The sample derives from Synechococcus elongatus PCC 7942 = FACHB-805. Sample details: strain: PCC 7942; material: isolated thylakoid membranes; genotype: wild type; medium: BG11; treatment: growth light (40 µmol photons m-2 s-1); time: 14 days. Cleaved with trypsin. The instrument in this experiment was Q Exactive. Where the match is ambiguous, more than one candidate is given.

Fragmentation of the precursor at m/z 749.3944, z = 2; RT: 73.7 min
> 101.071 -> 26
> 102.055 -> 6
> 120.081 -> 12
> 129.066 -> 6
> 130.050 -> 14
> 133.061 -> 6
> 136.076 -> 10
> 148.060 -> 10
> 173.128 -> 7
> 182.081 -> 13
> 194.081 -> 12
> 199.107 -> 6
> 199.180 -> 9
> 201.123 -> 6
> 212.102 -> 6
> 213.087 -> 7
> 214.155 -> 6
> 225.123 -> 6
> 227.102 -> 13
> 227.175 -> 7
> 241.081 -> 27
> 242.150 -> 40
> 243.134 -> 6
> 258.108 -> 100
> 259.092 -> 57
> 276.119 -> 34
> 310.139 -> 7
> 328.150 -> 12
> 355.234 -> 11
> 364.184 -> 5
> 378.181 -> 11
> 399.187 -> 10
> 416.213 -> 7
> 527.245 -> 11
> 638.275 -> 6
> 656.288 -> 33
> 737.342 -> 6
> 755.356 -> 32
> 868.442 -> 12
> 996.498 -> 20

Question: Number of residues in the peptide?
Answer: 13 residues long.

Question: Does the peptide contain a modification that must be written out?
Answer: None to report.

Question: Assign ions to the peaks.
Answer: y1 at 148.060; y2 at 276.119; b2 at 227.102; b3 at 328.150; b4 at 399.187; b5 at 527.245; b6 at 656.288; b7 at 755.356; b8 at 868.442; b9 at 996.498; y1-H2O at 130.050; y2-H2O at 258.108; y2-NH3 at 259.092; b3-H2O at 310.139; b6-H2O at 638.275; b7-H2O at 737.342; a2 at 199.107; int. LI-CO at 199.180; int. LQ-CO at 214.155; int. LI at 227.175; int. LQ at 242.150; int. LQL at 355.234; immonium Q at 101.071; immonium E at 102.055

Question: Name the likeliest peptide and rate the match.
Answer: PETAQEVLQLIQE
Confidence in the match: secure, 99%